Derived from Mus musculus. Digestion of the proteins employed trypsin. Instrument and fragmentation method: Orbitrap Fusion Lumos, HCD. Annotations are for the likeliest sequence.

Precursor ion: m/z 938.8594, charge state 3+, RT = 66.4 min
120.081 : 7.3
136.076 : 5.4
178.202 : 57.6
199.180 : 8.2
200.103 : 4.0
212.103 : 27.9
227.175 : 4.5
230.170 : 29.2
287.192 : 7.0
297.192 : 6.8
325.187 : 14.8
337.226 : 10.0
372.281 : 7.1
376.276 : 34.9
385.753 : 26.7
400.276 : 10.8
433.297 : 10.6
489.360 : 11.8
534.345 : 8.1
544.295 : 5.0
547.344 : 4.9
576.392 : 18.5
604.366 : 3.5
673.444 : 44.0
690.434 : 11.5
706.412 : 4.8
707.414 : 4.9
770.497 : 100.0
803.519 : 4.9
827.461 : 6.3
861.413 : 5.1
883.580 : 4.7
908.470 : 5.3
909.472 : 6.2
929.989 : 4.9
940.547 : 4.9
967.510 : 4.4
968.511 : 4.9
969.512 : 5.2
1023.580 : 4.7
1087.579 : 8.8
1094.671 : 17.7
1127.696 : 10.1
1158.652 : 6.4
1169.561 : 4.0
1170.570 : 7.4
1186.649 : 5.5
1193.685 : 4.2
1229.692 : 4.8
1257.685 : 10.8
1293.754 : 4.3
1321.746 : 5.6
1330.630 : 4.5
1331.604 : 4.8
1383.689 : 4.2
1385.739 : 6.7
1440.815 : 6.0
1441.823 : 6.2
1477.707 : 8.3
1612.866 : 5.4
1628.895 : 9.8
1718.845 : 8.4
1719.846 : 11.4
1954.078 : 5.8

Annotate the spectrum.
770.497 is y5, 673.444 is y4, 376.276 is y1, 230.170 is intact tag, 212.103 is int. PN, 385.753 is y5++, 576.392 is y3, 1094.671 is y8, 325.187 is int. PNL, 489.360 is y2, 1257.685 is b11, 337.226 is y4++, 1087.579 is b9, 199.180 is a2, 120.081 is Imm-F, 1385.739 is b12, 1158.652 is a10, 827.461 is b7, 909.472 is b16++, 1321.746 is b12-CH4SO, 1186.649 is b10, 544.295 is b9++, 940.547 is b8, 1229.692 is a11, 706.412 is y11-H2O++, 883.580 is y6, 1023.580 is b9-CH4SO, 227.175 is b2, 1193.685 is b11-CH4SO, 200.103 is int. AQ

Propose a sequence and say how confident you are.
LLTIDRDLM[Oxidation]VAQFSTPNLPPSLK[TMT6plex] (0.99)

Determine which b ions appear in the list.
b2, b7, b8, b9, b10, b11, b12 and b16.

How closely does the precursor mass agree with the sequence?
The deviation from the calculated m/z of 938.8594 is 0.0 ppm.